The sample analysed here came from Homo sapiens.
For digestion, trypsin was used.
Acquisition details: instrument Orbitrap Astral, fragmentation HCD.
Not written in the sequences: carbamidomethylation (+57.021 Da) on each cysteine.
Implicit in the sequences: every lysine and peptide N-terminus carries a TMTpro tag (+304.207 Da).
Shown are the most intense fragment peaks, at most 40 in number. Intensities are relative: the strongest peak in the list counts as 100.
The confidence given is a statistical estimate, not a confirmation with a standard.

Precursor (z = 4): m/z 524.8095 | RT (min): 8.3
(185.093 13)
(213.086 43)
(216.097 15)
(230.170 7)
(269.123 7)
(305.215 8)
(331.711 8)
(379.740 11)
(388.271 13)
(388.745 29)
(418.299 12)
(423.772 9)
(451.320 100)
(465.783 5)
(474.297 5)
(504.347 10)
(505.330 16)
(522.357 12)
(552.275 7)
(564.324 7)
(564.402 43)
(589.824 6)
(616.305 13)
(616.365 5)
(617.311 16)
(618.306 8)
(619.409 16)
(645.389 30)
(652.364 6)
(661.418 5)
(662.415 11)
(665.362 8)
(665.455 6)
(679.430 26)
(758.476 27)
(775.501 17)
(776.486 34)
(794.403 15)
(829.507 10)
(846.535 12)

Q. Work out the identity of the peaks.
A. y1 at 451.320, y2 at 564.402, y3 at 679.430, y4 at 776.486, y4²⁺ at 388.745, b1 at 418.299, b2 at 505.330, b3 at 662.415, b3²⁺ at 331.711, b4 at 775.501, b5 at 846.535, b5²⁺ at 423.772, b6²⁺ at 474.297, y3-H2O at 661.418, b3-NH3 at 645.389, b4-NH3 at 758.476, b4-NH3²⁺ at 379.740, b5-NH3 at 829.507, b6-NH3²⁺ at 465.783, b10-NH3²⁺ at 652.364, PD-CO internal at 185.093, PD internal at 213.086, TN internal at 216.097, cleaved tag at 305.215

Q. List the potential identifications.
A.
#1 LSR[Deamidated]LATNTSAPDLK [fairly confident]

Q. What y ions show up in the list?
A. y1, y2, y3 and y4.

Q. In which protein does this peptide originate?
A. Microtubule-associated protein 4 (MAP4, P27816), residues 920 to 933.

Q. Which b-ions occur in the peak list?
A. b1, b2, b3, b4, b5 and b6.

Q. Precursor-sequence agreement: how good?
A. With a calculated m/z of 524.8106, the error comes to -2.2 ppm.